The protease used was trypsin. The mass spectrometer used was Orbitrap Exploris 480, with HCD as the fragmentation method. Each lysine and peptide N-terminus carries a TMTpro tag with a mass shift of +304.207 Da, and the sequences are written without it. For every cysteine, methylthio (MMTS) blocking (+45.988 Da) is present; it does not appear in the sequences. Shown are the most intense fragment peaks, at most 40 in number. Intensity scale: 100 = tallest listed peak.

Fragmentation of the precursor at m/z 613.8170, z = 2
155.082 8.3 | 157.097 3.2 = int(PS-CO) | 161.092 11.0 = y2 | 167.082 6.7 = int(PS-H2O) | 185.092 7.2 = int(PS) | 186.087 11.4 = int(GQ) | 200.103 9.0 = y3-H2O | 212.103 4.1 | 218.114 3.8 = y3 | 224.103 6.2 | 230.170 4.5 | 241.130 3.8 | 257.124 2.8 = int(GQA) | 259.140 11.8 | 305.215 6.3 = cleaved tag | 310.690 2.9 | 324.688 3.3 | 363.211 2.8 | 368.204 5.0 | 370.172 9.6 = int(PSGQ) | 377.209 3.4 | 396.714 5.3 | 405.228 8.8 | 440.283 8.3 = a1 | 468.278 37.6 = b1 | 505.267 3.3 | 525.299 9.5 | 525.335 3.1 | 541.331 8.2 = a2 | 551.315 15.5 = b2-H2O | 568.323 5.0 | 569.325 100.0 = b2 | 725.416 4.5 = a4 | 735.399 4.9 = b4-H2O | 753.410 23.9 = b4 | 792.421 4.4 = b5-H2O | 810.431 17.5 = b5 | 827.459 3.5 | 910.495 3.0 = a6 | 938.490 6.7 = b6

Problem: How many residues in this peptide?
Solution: The peptide has 10 residues.

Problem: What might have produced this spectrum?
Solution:
#1 YTPSGQAGAA 99%

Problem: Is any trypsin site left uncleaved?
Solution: Zero missed sites.

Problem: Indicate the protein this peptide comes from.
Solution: Fructose-bisphosphate aldolase A (ALDOA, P04075), residues 343 to 352.